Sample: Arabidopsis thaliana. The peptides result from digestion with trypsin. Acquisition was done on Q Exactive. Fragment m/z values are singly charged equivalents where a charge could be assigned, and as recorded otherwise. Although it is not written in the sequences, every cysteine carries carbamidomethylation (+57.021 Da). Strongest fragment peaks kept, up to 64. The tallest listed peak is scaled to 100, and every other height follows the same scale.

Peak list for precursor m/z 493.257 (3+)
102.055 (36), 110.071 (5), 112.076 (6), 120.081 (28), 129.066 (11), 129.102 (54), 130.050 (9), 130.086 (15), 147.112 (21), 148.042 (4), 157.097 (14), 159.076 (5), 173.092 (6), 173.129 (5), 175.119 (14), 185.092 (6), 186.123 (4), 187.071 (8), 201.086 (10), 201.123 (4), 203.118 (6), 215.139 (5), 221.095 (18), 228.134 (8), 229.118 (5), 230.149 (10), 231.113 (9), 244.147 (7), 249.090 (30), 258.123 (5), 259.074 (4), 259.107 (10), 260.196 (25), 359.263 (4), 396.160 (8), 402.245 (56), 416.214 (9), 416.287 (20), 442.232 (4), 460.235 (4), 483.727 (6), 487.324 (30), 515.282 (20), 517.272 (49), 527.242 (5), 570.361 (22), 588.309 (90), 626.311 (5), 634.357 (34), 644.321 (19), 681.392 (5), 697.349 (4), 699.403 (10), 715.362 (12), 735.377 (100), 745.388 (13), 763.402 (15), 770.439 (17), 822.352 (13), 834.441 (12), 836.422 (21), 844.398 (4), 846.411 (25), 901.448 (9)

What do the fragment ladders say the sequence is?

For the precursor at m/z 493.257 in charge state 3+, the neutral mass is 1476.749 Da.

y series, read from the C-terminus, beginning at water plus a proton (19.018):
y1 147.112: +128.094 = K
y2 260.196: +113.084 = L/I
y3 359.263: +99.067 = V
y4 416.287: +57.024 = G
y5 487.324: +71.037 = A
y6 634.357: +147.033 = M(+15.99)
y7 763.402: +129.045 = E
y8 834.441: +71.039 = A
Step from the last y ion to MH+: 643.32 = residues left unassigned

The b series is read from the N-terminus and starts from a proton (1.007):
b2 230.149: +229.142 = possibly K + T (order not shown)
b? 416.214: +186.065 = possibly W, or A + D, or E + G (order not shown)
b? 515.282: +99.068 = V
b? 644.321: +129.039 = E
b? 715.362: +71.041 = A
b? 844.398: +129.036 = E

These steps get as far as [229.142][186.065]VEAEM[Oxidation]AGVLK, leaving the gaps open. Mass does not tell L from I, so L stands for either.

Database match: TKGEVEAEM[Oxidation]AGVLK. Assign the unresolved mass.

- TK: calculated 229.143, observed 229.142
- GE: calculated 186.064, observed 186.065
Its calculated mass is 1476.749 Da, and the precursor gives 1476.749.

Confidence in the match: near certain
Fragment matches:
102.055: imm(E)
129.102: y1-18
130.086: y1-17
147.112: y1
228.134: internal AGV
230.149: b2
260.196: y2
359.263: y3
416.214: b4
416.287: y4
487.324: y5
515.282: b5
570.361: y6-64
626.311: b6-18
634.357: y6
644.321: b6
697.349: b7-18
699.403: y7-64
715.362: b7
745.388: y7-18
763.402: y7
770.439: y8-64
834.441: y8
844.398: b8